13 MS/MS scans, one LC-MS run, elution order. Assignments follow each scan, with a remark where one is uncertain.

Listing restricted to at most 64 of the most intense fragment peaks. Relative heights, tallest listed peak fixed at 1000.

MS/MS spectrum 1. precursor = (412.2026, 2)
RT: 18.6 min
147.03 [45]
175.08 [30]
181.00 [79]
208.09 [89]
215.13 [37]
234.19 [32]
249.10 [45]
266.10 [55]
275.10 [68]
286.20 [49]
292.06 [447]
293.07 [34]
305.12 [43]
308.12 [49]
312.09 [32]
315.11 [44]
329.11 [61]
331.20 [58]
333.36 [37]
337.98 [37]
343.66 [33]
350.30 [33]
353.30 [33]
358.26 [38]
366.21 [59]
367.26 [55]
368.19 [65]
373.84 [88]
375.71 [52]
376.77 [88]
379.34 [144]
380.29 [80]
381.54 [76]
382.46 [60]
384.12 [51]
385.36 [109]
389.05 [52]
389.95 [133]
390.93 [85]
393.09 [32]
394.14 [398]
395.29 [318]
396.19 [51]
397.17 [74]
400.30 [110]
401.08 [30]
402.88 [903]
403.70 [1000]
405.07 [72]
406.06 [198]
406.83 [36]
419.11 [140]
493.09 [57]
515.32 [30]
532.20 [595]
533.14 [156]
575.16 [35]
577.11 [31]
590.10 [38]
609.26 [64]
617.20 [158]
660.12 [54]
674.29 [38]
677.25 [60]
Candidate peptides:
1. M(diox)QINASK, probability 90%
Mass error: +0.1 ppm
Assigned peaks:
147.03	y(1)
234.19	y(2)
275.10	b(2)-NH3
292.06	b(2)
305.12	y(3)
402.88	precursor-H2O^2
405.07	b(3)
419.11	y(4)
532.20	y(5)
533.14	y(5) isotope
590.10	b(5)
677.25	b(6)

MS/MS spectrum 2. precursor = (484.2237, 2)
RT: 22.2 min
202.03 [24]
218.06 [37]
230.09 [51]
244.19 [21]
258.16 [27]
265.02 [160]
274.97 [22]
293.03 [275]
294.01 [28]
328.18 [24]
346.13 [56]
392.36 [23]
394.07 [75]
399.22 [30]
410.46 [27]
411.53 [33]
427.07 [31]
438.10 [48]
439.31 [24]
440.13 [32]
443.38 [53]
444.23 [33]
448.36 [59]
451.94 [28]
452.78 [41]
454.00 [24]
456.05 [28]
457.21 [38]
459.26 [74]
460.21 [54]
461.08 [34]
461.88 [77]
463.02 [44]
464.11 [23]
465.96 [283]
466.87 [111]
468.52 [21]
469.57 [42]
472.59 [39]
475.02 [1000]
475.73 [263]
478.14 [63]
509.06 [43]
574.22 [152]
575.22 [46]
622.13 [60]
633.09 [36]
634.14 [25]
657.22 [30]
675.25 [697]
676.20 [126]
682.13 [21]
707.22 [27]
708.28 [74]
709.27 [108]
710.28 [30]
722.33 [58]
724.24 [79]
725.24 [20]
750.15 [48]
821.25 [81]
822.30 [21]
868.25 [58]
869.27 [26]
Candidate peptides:
1. M(diox)ETDLQAK, probability 90%
Mass error: +0.0 ppm
Assigned peaks:
218.06	y(2)
265.02	a(2)
274.97	b(2)-H2O
293.03	b(2)
346.13	y(3)
394.07	b(3)
459.26	y(4)
475.02	precursor-H2O^2
509.06	b(4)
574.22	y(5)
575.22	y(5) isotope
622.13	b(5)
675.25	y(6)
676.20	y(6) isotope
750.15	b(6)
821.25	b(7)
822.30	b(7) isotope

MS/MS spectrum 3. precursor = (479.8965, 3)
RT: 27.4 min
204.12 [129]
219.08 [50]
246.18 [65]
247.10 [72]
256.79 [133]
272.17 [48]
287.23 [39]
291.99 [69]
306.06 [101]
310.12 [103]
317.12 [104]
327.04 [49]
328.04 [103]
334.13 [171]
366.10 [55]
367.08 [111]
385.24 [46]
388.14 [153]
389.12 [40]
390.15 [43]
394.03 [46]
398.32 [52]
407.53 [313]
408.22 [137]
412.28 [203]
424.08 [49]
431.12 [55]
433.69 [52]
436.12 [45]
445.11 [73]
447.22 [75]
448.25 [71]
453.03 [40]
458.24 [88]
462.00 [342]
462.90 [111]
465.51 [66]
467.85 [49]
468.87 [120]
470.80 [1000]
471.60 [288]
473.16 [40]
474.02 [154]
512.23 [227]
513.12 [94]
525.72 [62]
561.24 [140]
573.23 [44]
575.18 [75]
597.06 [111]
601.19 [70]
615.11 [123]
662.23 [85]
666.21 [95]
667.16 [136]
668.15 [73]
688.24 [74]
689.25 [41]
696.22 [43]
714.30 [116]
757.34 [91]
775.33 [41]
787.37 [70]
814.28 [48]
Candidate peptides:
1. AGGGSATLSM(diox)GQAAAR, probability 40%
Assigned peaks:
246.18	y(2)
317.12	y(3)
388.14	y(4)
389.12	y(4) isotope
412.28	y(8)^2
462.00	b(11)^2
468.87	y(9)^2
561.24	b(13)^2
573.23	y(6)
615.11	b(8)

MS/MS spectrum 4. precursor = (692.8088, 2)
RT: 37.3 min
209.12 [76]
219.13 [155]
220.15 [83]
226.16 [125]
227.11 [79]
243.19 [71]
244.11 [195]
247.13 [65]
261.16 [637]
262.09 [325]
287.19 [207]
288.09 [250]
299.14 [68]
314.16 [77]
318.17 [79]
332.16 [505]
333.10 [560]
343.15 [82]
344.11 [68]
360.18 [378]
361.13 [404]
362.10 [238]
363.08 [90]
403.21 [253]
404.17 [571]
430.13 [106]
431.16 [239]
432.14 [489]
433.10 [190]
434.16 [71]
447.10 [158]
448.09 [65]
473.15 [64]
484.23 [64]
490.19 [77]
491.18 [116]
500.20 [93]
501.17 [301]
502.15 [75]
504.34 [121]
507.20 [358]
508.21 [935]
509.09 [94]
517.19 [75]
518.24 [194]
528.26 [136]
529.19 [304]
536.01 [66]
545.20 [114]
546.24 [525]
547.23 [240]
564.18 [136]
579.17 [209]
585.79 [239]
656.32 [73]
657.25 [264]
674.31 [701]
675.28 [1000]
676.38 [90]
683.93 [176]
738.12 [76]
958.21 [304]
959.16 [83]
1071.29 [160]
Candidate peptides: none found

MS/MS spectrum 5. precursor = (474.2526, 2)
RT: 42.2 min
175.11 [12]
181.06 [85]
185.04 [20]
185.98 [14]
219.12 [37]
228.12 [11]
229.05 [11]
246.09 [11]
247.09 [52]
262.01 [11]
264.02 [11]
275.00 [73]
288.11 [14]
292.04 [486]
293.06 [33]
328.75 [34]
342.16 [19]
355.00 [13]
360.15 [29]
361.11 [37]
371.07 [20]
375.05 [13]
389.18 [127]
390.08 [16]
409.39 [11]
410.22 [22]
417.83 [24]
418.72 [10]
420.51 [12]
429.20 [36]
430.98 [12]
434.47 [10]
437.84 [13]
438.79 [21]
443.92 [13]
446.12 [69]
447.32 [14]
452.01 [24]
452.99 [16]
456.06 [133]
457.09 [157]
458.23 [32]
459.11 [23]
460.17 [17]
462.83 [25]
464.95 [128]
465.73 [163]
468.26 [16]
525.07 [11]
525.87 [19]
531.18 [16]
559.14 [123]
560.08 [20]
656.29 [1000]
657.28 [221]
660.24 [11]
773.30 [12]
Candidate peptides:
1. M(diox)QPGITLR, probability 90%
Mass error: +0.0 ppm
Assigned peaks:
275.00	b(2)-NH3
292.04	b(2)
328.75	y(6)^2
361.11	a(3)
371.07	b(3)-H2O
389.18	y(3) or b(3)
429.20	b(4)-NH3
446.12	b(4)
464.95	precursor-H2O^2
559.14	b(5) or y(5)
656.29	y(6)
657.28	y(6) isotope

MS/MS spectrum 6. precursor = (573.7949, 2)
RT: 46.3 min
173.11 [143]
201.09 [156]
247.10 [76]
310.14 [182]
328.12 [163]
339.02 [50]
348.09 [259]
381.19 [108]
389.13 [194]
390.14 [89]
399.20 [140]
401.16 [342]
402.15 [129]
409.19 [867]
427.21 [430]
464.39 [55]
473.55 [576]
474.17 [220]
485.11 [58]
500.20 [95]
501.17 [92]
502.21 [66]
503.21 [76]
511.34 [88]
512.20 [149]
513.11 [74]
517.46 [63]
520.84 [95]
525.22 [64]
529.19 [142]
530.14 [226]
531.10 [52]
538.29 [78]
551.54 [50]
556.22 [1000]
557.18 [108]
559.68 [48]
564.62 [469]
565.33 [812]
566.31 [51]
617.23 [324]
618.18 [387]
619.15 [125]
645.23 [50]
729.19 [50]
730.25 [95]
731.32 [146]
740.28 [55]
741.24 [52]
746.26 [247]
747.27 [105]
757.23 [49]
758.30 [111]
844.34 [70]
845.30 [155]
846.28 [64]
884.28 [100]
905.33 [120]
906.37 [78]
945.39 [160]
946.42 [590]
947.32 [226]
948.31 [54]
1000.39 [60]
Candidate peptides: no peptide assigned

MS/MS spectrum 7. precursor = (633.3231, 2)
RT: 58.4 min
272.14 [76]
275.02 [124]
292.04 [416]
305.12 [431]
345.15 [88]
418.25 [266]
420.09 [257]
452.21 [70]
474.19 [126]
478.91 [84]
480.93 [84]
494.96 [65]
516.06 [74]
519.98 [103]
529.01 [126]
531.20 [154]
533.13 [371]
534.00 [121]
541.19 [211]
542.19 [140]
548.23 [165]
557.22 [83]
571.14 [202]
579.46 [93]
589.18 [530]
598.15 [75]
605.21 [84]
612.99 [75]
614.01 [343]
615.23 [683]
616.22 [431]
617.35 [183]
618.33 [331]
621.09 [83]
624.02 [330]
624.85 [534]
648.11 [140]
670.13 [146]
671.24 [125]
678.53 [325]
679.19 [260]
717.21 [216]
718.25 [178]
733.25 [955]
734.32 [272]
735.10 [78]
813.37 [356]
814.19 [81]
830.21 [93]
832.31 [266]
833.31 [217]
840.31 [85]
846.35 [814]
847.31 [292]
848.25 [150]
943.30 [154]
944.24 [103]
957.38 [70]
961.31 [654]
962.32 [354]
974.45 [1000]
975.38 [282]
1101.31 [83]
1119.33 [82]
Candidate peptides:
1. M(diox)QQLDSIISAK, probability 85%
Mass error: -1.3 ppm
Assigned peaks:
275.02	b(2)-NH3
292.04	b(2)
305.12	y(3)
418.25	y(4)
420.09	b(3)
516.06	b(4)-NH3
531.20	y(5)
533.13	b(4)
534.00	b(4) isotope
618.33	y(6)
624.02	precursor-H2O^2
648.11	b(5)
717.21	b(6)-H2O
733.25	y(7)
734.32	y(7) isotope
830.21	b(7)-H2O
846.35	y(8)
847.31	y(8) isotope
943.30	b(8)-H2O
944.24	b(8)-H2O isotope
957.38	y(9)-NH3
961.31	b(8)
962.32	b(8) isotope
974.45	y(9)
975.38	y(9) isotope
1119.33	b(10)

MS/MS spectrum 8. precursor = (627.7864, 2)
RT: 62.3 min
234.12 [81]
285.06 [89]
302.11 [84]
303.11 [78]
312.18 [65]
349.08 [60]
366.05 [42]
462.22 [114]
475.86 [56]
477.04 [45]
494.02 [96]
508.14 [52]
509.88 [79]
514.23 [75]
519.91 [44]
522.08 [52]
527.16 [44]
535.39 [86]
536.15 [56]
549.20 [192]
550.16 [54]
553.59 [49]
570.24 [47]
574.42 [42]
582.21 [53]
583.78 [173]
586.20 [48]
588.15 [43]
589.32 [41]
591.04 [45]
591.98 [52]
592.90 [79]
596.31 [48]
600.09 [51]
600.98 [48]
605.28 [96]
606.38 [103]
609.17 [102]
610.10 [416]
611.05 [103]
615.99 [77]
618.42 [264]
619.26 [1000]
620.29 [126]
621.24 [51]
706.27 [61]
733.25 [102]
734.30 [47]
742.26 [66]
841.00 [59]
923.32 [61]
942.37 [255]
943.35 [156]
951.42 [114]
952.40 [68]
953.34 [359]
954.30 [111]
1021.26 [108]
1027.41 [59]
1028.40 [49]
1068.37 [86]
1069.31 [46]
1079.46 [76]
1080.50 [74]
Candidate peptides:
1. WDGM(diox)LASLDSK, probability 90%
Mass error: -1.2 ppm
Assigned peaks:
234.12	y(2)
285.06	b(2)-NH3
302.11	b(2)
349.08	y(3)
462.22	y(4)
494.02	a(4)
522.08	b(4)
549.20	y(5)
550.16	y(5) isotope
620.29	y(6)
621.24	y(6) isotope
706.27	b(6)
733.25	y(7)
734.30	y(7) isotope
953.34	y(9)
954.30	y(9) isotope
1021.26	b(9)
1068.37	y(10)
1069.31	y(10) isotope

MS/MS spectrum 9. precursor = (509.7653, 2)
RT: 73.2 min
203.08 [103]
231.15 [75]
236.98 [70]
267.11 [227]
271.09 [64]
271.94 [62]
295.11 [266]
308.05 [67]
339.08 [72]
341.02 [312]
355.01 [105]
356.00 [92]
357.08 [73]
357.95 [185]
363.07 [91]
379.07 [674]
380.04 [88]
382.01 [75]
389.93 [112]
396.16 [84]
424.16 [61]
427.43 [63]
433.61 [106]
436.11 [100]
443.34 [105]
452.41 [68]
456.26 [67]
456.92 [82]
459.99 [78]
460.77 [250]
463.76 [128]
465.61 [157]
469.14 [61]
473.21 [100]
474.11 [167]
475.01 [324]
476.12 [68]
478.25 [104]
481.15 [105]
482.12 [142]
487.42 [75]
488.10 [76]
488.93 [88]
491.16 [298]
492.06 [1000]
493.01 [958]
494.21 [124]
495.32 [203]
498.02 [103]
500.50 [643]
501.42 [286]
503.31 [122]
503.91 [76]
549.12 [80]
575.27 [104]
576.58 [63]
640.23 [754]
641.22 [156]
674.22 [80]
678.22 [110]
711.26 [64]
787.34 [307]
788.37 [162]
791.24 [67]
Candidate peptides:
1. NLIEGIAAAM(ox), probability 98%
Mass error: -0.4 ppm | Peptide ends: one end was not made by the enzyme
Assigned peaks:
236.98	y(2)
308.05	y(3)
341.02	b(3)
379.07	y(4)
380.04	y(4) isotope
492.06	y(5)
500.50	precursor-H2O^2
549.12	y(6)
640.23	b(6)
641.22	b(6) isotope
678.22	y(7)
711.26	b(7)
791.24	y(8)

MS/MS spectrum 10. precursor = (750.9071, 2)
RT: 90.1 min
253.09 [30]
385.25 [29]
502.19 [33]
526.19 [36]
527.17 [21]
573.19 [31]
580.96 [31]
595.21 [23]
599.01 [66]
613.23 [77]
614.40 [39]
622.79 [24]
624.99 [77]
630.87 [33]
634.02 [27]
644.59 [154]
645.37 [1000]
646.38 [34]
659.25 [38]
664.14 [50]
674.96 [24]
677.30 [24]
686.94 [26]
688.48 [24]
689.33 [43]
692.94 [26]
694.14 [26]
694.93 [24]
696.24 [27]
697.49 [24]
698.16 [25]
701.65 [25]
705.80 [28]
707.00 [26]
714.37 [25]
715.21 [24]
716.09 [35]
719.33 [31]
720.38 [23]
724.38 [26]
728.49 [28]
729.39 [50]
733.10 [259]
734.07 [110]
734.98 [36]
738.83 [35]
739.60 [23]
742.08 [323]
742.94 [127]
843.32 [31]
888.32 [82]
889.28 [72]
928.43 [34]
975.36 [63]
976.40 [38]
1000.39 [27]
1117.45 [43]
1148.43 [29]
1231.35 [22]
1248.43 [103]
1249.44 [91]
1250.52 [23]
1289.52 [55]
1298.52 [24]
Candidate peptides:
1. (+26)-LLTGDSPFAANALGK, probability 35%
Assigned peaks:
253.09	b(2)
502.19	y(5)
526.19	b(5)
573.19	y(6)
595.21	b(6)-H2O
613.23	b(6)
614.40	b(6) isotope
644.59	y(7)
742.08	precursor-H2O^2
888.32	y(9)
928.43	b(9)
975.36	y(10)
976.40	y(10) isotope
1248.43	y(13)
1249.44	y(13) isotope

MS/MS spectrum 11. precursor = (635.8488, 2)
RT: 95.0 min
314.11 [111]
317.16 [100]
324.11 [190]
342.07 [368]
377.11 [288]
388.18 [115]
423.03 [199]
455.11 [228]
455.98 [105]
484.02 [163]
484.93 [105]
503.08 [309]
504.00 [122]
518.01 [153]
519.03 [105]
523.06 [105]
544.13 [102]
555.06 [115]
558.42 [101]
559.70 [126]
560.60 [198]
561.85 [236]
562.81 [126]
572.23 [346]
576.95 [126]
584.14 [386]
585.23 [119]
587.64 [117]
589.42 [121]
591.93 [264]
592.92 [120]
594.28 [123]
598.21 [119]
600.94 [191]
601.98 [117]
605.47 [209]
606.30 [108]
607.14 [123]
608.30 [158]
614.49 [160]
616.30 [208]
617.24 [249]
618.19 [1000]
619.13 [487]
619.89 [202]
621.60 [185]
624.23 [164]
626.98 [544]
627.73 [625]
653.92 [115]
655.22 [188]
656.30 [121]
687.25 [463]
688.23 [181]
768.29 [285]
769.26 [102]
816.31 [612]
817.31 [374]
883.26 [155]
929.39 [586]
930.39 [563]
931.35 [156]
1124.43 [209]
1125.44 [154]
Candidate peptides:
1. (+26)-DSILEAIDAGIK, probability 85%
Mass error: +1.1 ppm
Assigned peaks:
314.11	a(3)
317.16	y(3)
324.11	b(3)-H2O
342.07	b(3)
388.18	y(4)
455.11	b(4)
503.08	y(5)
504.00	y(5) isotope
584.14	b(5)
585.23	b(5) isotope
598.21	y(6)-H2O
616.30	y(6)
626.98	precursor-H2O^2
627.73	precursor-NH3^2
655.22	b(6)
687.25	y(7)
688.23	y(7) isotope
768.29	b(7)
769.26	b(7) isotope
816.31	y(8)
817.31	y(8) isotope
883.26	b(8)
929.39	y(9)
1124.43	b(11)
1125.44	b(11) isotope

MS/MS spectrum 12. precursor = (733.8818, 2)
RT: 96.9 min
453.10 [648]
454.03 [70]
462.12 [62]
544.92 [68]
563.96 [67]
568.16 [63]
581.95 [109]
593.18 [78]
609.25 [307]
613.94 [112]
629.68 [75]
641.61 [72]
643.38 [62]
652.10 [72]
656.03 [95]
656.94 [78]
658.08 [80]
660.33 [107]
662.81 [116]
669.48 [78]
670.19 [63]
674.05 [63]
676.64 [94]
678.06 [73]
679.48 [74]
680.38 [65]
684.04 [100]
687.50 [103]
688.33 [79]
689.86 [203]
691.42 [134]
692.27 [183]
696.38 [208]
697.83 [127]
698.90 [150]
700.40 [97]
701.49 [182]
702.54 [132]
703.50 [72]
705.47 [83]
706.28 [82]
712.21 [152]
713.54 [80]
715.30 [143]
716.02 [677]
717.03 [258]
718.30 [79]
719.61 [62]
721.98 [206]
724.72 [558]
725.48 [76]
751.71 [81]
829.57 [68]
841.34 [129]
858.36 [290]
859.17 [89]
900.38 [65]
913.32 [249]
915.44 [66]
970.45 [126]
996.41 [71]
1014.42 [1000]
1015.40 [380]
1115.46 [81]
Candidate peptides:
1. ALLNSM(ox)VIGVTEGF, probability 35%
Assigned peaks:
453.10	y(4)
454.03	y(4) isotope
609.25	y(6)
724.72	precursor-H2O^2
841.34	b(8)-NH3
858.36	b(8)
859.17	b(8) isotope
915.44	b(9)
996.41	b(10)-H2O
1014.42	b(10)
1015.40	b(10) isotope
1115.46	b(11)

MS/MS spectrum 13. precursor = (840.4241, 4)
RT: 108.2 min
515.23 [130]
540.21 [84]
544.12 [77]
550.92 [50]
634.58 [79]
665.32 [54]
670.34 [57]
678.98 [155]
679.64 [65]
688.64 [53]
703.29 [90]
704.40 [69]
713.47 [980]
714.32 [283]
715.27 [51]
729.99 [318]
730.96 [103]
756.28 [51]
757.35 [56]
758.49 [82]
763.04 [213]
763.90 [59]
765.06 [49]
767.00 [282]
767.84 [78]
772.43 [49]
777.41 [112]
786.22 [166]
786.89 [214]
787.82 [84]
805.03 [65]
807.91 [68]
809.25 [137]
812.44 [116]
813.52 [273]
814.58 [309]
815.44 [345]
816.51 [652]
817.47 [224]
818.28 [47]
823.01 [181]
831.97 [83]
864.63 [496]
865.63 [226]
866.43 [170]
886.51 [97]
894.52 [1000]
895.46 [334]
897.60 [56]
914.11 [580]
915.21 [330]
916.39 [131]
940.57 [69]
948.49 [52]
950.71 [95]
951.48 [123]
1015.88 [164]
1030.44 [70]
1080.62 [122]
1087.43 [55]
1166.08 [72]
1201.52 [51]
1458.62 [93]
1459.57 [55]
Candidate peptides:
1. IAQVQYLVDGLEEIGVVC(cam)QQAGGH(ox)AAFVDAGK, probability 25%
Assigned peaks:
540.21	b(5)
634.58	y(19)^3
703.29	b(6)
729.99	b(13)^2
767.00	y(15)^2
815.44	y(24)^3
816.51	b(7) or y(16)^2
864.63	b(16)^2
894.52	y(18)^2
897.60	b(8)-H2O
914.11	b(17)^2
940.57	y(27)^3
1015.88	y(20)^2
1030.44	b(9)
1087.43	b(10)
1458.62	b(13)
1459.57	b(13) isotope

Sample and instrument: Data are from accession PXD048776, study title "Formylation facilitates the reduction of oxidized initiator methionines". The sample was taken from Escherichia coli. The sample: method: C18 nanoLC, Orbitrap Fusion Lumos, positive mode, DDA CID. The protease here was trypsin. How were the ions fragmented? By CID. Fragment m/z values are accurate only to about 0.5.